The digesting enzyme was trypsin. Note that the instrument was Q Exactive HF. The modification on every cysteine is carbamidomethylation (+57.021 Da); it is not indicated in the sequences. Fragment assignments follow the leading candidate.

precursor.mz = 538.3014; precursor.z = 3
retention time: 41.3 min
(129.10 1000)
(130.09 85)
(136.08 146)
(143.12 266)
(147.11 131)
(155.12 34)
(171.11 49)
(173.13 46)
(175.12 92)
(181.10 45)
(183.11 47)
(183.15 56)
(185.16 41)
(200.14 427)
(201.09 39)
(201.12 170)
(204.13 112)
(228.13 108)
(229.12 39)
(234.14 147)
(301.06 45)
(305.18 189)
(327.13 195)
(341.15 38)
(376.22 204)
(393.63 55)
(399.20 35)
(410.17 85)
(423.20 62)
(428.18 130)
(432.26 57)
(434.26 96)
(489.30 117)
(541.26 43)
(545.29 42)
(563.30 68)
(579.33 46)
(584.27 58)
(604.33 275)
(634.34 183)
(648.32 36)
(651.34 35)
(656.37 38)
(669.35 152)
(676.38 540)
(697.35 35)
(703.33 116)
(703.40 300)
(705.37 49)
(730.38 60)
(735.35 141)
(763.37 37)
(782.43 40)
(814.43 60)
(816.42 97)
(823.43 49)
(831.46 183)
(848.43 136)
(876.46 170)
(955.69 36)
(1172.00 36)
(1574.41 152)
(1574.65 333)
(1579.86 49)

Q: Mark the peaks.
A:
147.11  y1 +K
204.13  y2 +G
305.18  y3 +T
376.22  y4 +A
489.30  y5 +I
604.33  y6 +D
703.40  y7 +V
831.46  y8 +Q
669.35  b6
782.43  b7 +I
705.37  b13++
129.10  y1-H2O
130.09  y1-NH3
814.43  y8-NH3
651.34  b6-H2O
327.13  int PND
428.18  int PNDT
541.26  int PNDTI

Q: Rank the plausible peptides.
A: IKPNDTIQVDIATGK
Confidence: 99%
Other possibilities: none

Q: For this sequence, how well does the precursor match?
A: Using the theoretical m/z of 538.3017, one obtains an error of -0.5 ppm.

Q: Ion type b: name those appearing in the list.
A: b6, b7 and b13.

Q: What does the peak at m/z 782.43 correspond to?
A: Ion: b7. m/z: 782.43. Corresponds to the first 7 residues (IKPNDTI), charge 1+.